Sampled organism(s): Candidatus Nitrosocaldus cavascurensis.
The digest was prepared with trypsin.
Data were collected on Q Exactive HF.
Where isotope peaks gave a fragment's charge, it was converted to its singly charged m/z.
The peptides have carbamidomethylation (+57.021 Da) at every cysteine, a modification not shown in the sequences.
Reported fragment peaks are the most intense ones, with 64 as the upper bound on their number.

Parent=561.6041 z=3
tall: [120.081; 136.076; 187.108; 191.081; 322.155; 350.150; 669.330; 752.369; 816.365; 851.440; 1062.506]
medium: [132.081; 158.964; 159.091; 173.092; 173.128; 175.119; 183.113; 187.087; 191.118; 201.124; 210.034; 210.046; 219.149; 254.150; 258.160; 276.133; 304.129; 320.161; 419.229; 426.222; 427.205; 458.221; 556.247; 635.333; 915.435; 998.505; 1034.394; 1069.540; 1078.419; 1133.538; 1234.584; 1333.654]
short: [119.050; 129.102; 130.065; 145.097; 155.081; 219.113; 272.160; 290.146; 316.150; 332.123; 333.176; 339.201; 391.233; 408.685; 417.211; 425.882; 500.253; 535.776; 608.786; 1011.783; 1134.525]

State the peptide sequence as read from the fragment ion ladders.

In neutral form, the 3+ precursor at m/z 561.6041 has a mass of 1681.790 Da.

The y ions, taken from the C-terminus, build up from water plus a proton (19.018):
y1 175.119: +156.101 = R
y2 290.146: +115.027 = D
y3 427.205: +137.059 = H
y4 556.247: +129.042 = E
y5 669.330: +113.083 = L/I
y6 816.365: +147.035 = M(+15.99)
y7 915.435: +99.070 = V
y8 1062.506: +147.071 = F
y9 1133.538: +71.032 = A
y10 1234.584: +101.046 = T
y11 1333.654: +99.070 = V
Delta mass, final y ion to intact peptide (MH+): 349.14 = a gap consistent with W + Y

Reading, N- to C-terminus: (349.14 Da)VTAFVM(+15.99)LEHDR (unresolved stretches are given as masses). Leu and Ile weigh the same, so both are written L.

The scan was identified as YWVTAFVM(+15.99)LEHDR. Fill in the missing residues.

349.14 = YW (calculated 349.143)
Total: 1681.792 Da calculated, 1681.790 Da from the precursor.

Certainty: 99%
Fragment assignments:
175.119  y1
290.146  y2
427.205  y3
556.247  y4
669.330  y5
816.365  y6
408.685  y6^2
915.435  y7
458.221  y7^2
1062.506  y8
1133.538  y9
1234.584  y10
1333.654  y11
350.150  b2
752.369  y6-CH4SO
851.440  y7-CH4SO
426.222  y7-CH4SO^2
998.505  y8-CH4SO
1069.540  y9-CH4SO
608.786  y10-H2O^2
322.155  a2
145.097  int. TA-CO
155.081  int. TA-H2O
173.092  int. TA
173.128  int. VT-CO
183.113  int. VT-H2O
191.118  int. AF-CO
201.124  int. VT
219.113  int. AF
254.150  int. VTA-H2O
272.160  int. VTA
320.161  int. TAF
419.229  int. VTAF
120.081  immonium F
136.076  immonium Y
159.091  immonium W